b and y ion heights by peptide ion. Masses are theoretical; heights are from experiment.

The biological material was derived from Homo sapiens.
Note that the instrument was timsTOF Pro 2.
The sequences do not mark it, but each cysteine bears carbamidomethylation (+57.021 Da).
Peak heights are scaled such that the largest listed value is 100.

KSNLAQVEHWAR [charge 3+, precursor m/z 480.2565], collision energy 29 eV
<pre>
m=642.3569 i=100 "b6"
m=504.2671 i=88 "b9^2+"
m=498.7541 i=85 "y8^2+"
m=655.8336 i=82 "y11^2+"
m=514.2984 i=74 "b5"
m=797.4053 i=70 "y6"
m=432.2354 i=67 "y3"
m=996.5010 i=65 "y8"
m=925.4639 i=61 "y7"
m=612.3176 i=58 "y10^2+"
m=443.2613 i=55 "b4"
m=698.3369 i=55 "y5"
m=569.2943 i=38 "y4"
m=555.2961 i=26 "y9^2+"
</pre>

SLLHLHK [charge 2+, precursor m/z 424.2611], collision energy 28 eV
<pre>
m=397.2558 i=100 "y3"
m=647.3987 i=96 "y5"
m=451.2664 i=94 "b4"
m=284.1717 i=74 "y2"
m=564.3504 i=60 "b5"
m=534.3147 i=27 "y4"
</pre>

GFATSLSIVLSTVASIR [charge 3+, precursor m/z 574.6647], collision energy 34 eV
<pre>
m=945.5728 i=100 "y9"
m=375.2350 i=77 "y3"
m=876.4825 i=76 "b9"
m=446.2722 i=71 "y4"
m=545.3406 i=70 "y5"
m=577.2980 i=66 "b6"
m=846.5043 i=66 "y8"
m=733.4203 i=54 "y7"
m=646.3882 i=47 "y6"
m=664.3301 i=47 "b7"
</pre>